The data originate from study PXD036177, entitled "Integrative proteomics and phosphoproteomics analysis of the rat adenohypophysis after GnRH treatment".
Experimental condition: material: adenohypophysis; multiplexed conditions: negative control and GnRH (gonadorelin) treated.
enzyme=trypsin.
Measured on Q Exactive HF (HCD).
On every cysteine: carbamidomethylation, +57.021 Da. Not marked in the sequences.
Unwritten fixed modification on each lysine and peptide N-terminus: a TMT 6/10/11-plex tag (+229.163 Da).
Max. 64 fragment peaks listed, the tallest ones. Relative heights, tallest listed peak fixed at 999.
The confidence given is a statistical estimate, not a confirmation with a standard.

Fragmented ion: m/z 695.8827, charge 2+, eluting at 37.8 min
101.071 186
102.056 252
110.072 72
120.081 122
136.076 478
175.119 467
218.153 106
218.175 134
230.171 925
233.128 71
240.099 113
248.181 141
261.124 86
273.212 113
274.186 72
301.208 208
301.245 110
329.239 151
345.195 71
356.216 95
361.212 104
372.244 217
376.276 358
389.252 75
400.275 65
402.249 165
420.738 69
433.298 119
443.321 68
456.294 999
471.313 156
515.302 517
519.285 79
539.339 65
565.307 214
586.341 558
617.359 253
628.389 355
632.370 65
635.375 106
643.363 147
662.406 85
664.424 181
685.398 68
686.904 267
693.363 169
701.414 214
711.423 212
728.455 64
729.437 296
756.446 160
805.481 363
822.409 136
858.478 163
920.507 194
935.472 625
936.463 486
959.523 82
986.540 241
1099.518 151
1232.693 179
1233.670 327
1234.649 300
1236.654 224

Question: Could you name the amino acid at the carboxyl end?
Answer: R = arginine.

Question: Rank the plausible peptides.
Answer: MASLTSDPLAR [99%]

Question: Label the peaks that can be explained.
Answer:
456.294: y4
230.171: cleaved tag
935.472: b7
175.119: y1
361.212: b1
959.523: y9
519.285: b3
632.370: b4
Probably mixed in: VADLTEQYNEQYGAVR (3+, m/z 695.69): y2 274.186, b2 400.275, y4 402.249, b3 515.302, b4 628.389, b5 729.437, y7 822.409, b6 858.478, y8 936.463, b7 986.540, y9 1099.518